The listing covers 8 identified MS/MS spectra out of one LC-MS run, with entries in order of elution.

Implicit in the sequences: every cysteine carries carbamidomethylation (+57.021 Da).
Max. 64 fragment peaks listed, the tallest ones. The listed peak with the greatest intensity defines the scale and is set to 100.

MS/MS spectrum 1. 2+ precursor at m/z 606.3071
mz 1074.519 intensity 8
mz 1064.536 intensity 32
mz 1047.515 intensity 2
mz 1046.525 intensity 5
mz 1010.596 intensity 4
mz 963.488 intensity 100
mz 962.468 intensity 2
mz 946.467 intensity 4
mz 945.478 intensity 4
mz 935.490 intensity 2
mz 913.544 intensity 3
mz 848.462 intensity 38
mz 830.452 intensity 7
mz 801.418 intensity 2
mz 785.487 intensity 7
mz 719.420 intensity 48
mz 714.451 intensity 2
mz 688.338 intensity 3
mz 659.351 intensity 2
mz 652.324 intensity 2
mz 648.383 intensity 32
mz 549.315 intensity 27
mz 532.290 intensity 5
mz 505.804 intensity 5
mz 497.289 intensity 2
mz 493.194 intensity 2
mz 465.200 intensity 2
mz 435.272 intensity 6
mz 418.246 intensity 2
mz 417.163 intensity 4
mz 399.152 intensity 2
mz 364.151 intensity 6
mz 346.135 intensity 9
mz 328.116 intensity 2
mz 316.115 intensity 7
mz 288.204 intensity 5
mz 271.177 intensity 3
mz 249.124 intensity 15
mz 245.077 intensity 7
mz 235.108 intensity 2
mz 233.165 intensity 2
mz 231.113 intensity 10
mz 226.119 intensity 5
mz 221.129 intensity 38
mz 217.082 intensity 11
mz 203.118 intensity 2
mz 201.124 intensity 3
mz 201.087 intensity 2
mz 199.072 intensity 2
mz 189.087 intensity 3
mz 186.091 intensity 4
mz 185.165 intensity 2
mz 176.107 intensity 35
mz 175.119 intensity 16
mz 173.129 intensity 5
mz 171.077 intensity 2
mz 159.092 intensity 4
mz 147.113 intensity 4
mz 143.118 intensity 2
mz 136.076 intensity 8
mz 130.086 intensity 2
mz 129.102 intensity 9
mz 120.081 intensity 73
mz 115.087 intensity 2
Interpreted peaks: 175.119 [y1] | 288.204 [y2] | 435.272 [y3] | 549.315 [y4] | 648.383 [y5] | 719.420 [y6] | 848.462 [y7] | 963.488 [y8] | 1064.536 [y9] | 249.124 [b2] | 364.151 [b3] | 493.194 [b4] | 271.177 [y2-17] | 418.246 [y3-17] | 532.290 [y4-17] | 830.452 [y7-18] | 945.478 [y8-18] | 946.467 [y8-17] | 1046.525 [y9-18] | 1047.515 [y9-17] | 231.113 [b2-18] | 221.129 [a2] | 465.200 [a4] | 189.087 [int TD-28] | 199.072 [int TD-18] | 201.087 [int EA] | 217.082 [int TD] | 245.077 [int DE] | 316.115 [int DEA] | 417.163 [int TDEA] | 120.081 [Imm-F]
Rank 1: FTDEAVNFIR
Confidence: 0.99
Elemental formula: C55H82N14O17
Order not shown by the fragments: none

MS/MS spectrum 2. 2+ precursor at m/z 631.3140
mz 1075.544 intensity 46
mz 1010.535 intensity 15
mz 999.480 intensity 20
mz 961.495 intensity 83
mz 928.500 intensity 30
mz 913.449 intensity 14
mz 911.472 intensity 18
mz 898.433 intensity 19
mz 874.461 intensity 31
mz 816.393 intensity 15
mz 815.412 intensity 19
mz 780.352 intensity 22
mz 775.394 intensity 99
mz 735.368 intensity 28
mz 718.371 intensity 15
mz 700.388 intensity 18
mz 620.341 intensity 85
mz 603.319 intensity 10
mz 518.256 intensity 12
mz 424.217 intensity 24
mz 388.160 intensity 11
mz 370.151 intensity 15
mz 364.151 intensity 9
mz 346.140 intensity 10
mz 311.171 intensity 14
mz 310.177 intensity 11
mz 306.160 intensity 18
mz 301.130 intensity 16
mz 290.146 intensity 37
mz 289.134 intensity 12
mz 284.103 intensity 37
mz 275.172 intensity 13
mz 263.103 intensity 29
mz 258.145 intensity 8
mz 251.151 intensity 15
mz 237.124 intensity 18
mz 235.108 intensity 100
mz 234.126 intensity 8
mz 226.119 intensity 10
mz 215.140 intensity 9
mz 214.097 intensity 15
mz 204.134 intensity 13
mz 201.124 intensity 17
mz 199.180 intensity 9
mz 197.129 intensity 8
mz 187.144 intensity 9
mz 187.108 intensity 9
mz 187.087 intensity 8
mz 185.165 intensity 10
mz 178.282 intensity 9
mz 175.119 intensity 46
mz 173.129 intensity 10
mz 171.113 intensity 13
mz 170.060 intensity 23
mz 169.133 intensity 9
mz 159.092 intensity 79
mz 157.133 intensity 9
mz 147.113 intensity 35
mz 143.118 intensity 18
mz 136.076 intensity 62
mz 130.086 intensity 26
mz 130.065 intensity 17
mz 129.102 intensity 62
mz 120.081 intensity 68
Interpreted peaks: 175.119 [y1] | 290.146 [y2] | 518.256 [y4] | 718.371 [y6] | 775.394 [y7] | 874.461 [y8] | 961.495 [y9] | 1075.544 [y10] | 301.130 [b2] | 388.160 [b3] | 284.103 [b2-17] | 370.151 [b3-18] | 258.145 [int GSL] | 159.092 [Imm-W]
Rank 1: WNSVGSLIDDR
Confidence: 0.99
Elemental formula: C54H84N16O19
Order not shown by the fragments: S6-L7, I8-D9

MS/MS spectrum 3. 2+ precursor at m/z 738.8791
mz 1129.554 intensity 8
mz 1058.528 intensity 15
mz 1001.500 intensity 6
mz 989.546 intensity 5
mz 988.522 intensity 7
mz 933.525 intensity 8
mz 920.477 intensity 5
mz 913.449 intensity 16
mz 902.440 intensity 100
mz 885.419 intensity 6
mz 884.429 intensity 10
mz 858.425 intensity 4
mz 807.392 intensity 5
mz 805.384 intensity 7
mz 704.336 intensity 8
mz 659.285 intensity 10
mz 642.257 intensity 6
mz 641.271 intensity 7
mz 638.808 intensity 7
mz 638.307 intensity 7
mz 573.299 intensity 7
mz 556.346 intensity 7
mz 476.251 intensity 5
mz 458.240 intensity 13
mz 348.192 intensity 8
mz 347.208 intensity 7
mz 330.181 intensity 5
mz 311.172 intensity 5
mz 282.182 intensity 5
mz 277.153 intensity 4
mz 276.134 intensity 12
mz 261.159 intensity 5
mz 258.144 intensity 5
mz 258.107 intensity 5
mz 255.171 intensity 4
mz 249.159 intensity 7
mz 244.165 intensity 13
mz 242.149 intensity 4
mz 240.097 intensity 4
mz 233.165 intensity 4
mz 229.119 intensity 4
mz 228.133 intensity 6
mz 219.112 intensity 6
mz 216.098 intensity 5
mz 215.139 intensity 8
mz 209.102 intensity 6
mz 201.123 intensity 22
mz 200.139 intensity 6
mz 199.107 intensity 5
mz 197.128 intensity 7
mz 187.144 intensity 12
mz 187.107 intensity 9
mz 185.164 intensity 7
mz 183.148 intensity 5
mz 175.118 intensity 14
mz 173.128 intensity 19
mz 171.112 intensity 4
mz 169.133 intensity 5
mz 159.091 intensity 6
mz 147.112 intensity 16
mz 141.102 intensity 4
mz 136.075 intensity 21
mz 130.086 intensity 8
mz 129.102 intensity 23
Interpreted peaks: 147.112 [y1] | 244.165 [y2] | 573.299 [y6] | 704.336 [y7] | 805.384 [y8] | 902.440 [y9] | 1001.500 [y10] | 1058.528 [y11] | 1129.554 [y12] | 201.123 [b2] | 348.192 [b3] | 476.251 [b5] | 129.102 [y1-18] | 130.086 [y1-17] | 884.429 [y9-18] | 885.419 [y9-17] | 330.181 [b3-18] | 458.240 [b5-18] | 173.128 [a2] | 169.133 [int VP-28] | 171.112 [int PT-28] | 197.128 [int VP] | 199.107 [int PT] | 216.098 [int NT] | 219.112 [int FA] | 228.133 [int AGV] | 233.165 [int LF-28] | 261.159 [int LF] | 276.134 [int FAG]
Rank 1: SLFAGVPTMGGNTPK
Confidence: 0.99
Elemental formula: C65H105N17O20S
Order not shown by the fragments: S1-L2, G10-T13

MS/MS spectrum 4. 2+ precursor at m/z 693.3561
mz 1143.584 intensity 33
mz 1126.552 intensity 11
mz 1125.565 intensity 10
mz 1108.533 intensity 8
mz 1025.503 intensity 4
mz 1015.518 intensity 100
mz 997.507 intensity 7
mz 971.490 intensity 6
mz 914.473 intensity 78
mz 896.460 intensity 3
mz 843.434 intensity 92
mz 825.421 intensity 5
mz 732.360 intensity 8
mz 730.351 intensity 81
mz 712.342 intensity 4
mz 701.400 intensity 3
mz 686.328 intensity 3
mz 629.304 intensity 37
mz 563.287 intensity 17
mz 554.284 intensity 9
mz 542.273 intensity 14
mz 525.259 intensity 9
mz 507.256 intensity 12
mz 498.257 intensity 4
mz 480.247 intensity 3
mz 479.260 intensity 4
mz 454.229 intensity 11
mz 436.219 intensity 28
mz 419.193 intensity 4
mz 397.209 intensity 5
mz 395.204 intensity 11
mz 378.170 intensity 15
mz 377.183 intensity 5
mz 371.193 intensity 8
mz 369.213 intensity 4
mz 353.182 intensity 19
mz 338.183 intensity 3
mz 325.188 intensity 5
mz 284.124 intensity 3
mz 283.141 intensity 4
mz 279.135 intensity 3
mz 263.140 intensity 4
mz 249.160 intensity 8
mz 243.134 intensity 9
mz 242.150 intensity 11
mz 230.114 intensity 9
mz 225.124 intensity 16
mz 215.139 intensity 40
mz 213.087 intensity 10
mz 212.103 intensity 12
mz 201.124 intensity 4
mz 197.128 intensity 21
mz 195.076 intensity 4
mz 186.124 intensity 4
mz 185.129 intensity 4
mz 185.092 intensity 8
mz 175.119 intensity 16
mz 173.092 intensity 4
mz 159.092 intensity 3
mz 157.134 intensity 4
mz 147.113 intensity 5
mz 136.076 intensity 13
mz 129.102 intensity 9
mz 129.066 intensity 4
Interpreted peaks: 175.119 [y1] | 338.183 [y2] | 395.204 [y3] | 542.273 [y4] | 629.304 [y5] | 730.351 [y6] | 843.434 [y7] | 914.473 [y8] | 1015.518 [y9] | 1143.584 [y10] | 243.134 [b2] | 371.193 [b3] | 712.342 [y6-18] | 825.421 [y7-18] | 896.460 [y8-18] | 997.507 [y9-18] | 1125.565 [y10-18] | 1126.552 [y10-17] | 563.287 [y10-18^2] | 225.124 [b2-18] | 353.182 [b3-18] | 454.229 [b4-18] | 215.139 [a2] | 157.134 [int AL-28] | 173.092 [int TA] | 185.129 [int AL] | 212.103 [int QT-18] | 230.114 [int QT] | 242.150 [int LQ] | 136.076 [Imm-Y]
Rank 1: ELQTALTSFGYR
Confidence: 0.99
Elemental formula: C62H96N16O20
Order not shown by the fragments: E1-L2

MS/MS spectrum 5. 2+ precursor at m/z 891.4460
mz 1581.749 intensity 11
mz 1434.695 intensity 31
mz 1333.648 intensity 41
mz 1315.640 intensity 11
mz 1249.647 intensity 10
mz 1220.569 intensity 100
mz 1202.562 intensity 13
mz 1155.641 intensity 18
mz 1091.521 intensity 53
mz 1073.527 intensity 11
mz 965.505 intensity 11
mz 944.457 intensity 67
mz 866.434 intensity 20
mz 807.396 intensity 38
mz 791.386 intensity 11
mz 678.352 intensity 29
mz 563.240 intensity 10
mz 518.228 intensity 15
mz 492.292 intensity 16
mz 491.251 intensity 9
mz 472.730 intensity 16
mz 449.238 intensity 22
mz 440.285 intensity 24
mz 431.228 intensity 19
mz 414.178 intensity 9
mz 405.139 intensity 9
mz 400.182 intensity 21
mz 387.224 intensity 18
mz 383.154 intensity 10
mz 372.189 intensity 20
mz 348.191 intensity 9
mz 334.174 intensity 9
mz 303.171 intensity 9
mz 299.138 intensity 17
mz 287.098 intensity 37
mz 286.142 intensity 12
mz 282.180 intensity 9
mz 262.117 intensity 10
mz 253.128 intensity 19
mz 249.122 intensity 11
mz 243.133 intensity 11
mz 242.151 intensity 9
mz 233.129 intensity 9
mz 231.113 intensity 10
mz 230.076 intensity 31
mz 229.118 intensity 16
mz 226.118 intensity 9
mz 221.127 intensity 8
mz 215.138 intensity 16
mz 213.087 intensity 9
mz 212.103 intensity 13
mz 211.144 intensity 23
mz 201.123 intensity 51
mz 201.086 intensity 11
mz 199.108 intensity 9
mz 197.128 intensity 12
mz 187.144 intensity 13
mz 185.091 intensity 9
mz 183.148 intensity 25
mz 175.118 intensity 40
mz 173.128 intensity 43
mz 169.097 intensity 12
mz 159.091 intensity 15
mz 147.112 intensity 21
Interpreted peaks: 175.118 [y1] | 492.292 [y4] | 678.352 [y6] | 807.396 [y7] | 944.457 [y8] | 472.730 [y8^2] | 1091.521 [y9] | 1220.569 [y10] | 1333.648 [y11] | 1434.695 [y12] | 1581.749 [y13] | 791.386 [y13^2] | 201.123 [b2] | 348.191 [b3] | 449.238 [b4] | 1202.562 [y10-18] | 1315.640 [y11-18] | 431.228 [b4-18] | 173.128 [a2] | 187.144 [int TI-28] | 197.128 [int TI-18] | 215.138 [int TI] | 221.127 [int FT-28] | 229.118 [int EV] | 231.113 [int FT-18] | 243.133 [int IE] | 249.122 [int FT] | 414.178 [int EFH] | 491.251 [int FTIE]
Rank 1: SLFTIEFHEGEVAFR
Confidence: 0.99
Elemental formula: C83H120N20O24
Order not shown by the fragments: S1-L2, G10-E11, V12-F14

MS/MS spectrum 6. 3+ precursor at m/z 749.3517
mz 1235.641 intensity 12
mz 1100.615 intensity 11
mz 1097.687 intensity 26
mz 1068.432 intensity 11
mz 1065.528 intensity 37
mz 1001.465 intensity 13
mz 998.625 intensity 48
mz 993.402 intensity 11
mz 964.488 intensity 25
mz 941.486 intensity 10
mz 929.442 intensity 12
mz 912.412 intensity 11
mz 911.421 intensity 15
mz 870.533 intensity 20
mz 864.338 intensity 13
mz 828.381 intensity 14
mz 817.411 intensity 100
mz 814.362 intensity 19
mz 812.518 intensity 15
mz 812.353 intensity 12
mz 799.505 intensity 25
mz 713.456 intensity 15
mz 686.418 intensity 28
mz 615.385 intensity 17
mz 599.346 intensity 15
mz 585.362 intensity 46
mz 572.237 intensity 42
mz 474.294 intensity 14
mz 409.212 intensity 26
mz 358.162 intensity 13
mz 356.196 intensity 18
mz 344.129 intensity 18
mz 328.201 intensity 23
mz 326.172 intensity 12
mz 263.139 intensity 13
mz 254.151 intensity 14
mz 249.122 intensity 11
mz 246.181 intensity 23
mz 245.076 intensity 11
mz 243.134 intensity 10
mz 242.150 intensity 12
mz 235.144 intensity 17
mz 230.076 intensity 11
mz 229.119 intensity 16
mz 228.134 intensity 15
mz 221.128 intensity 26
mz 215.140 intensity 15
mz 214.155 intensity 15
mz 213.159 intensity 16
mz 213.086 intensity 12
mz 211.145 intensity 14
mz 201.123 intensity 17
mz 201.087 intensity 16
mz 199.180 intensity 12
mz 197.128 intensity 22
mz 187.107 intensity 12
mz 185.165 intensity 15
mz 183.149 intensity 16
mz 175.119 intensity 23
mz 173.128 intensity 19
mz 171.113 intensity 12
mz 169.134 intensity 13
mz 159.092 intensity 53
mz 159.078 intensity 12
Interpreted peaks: 246.181 [y2] | 474.294 [y4] | 817.411 [y7] | 409.212 [y7^2] | 964.488 [y8] | 1065.528 [y9] | 1235.641 [y11] | 201.087 [b2] | 864.338 [b8] | 1068.432 [b10] | 993.402 [b9-18] | 344.129 [int PMD] | 572.237 [int PMDLD]
Rank 1: EAFTDADNFGITFPMDLDVK
Confidence: 0.90
Elemental formula: C101H148N22O34S
Order not shown by the fragments: E1-A2, F3-N8, P14-D16, L17-D18, V19-K20

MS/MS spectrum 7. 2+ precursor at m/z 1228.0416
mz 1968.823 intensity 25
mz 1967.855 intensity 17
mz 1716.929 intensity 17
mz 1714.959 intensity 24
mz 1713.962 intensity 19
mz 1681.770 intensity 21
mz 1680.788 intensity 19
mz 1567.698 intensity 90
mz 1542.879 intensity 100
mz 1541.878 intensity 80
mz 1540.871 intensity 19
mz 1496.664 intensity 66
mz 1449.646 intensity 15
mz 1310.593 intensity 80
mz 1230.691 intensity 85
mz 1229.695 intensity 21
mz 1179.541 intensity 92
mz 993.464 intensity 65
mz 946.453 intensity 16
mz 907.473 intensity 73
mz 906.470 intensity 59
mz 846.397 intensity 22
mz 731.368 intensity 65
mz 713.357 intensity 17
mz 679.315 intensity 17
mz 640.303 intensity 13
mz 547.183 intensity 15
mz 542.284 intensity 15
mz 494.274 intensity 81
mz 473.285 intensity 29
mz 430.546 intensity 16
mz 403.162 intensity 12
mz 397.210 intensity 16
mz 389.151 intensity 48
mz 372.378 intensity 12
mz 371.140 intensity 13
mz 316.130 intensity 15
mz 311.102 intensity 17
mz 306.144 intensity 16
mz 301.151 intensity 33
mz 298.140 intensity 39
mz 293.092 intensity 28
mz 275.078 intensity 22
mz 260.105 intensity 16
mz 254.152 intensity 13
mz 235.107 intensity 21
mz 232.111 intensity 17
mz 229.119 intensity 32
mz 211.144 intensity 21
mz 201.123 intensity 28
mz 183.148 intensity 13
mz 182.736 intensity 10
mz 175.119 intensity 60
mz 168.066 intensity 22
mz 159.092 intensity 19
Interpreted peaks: 175.119 [y1] | 473.285 [y4] | 731.368 [y6] | 846.397 [y7] | 993.464 [y8] | 1179.541 [y9] | 1310.593 [y10] | 1496.664 [y11] | 1567.698 [y12] | 1680.788 [y13] | 1967.855 [y16] | 229.119 [b2] | 389.151 [b3] | 713.357 [y6-18] | 371.140 [b3-18] | 201.123 [a2] | 232.111 [int CV-28] | 260.105 [int CV] | 159.092 [Imm-W]
Rank 1: VECVGDDIAWMWFDEEGQLR
Confidence: 0.99
Elemental formula: C108H155N27O35S2
Order not shown by the fragments: V1-E2, G5-D7, G17-L19

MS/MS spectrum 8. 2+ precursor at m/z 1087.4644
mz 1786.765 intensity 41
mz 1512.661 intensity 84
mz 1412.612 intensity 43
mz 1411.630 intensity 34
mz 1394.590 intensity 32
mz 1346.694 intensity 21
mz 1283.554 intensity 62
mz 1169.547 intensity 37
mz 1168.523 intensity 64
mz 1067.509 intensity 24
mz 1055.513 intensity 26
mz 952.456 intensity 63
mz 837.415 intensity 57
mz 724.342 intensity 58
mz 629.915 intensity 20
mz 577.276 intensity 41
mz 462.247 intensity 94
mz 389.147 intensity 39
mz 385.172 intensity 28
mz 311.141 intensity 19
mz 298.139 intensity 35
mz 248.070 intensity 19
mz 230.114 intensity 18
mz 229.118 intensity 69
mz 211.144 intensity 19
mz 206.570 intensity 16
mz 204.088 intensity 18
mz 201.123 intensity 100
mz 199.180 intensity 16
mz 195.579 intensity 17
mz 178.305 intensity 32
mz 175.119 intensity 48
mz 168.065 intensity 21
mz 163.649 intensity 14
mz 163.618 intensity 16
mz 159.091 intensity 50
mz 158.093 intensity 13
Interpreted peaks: 175.119 [y1] | 462.247 [y3] | 577.276 [y4] | 724.342 [y5] | 837.415 [y6] | 952.456 [y7] | 1168.523 [y9] | 1283.554 [y10] | 1411.630 [y11] | 1512.661 [y12] | 229.118 [b2] | 389.147 [b3] | 158.093 [y1-17] | 1394.590 [y11-17] | 201.123 [a2] | 230.114 [int TQ] | 248.070 [int CS] | 159.091 [Imm-W]
Rank 1: DLCSWTQDTDDIFDWTR
Confidence: 0.99
Elemental formula: C94H132N24O34S
Order not shown by the fragments: D1-L2, S4-W5, T9-D10, W15-T16

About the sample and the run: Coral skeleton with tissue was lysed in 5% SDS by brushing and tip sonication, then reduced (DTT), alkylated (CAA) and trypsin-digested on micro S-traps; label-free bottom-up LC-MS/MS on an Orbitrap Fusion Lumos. Sample details: organism: Meandrina meandrites; material: coral nubbin (tissue with skeleton). The protease here was trypsin. Mass spectrometer: Orbitrap Fusion Lumos.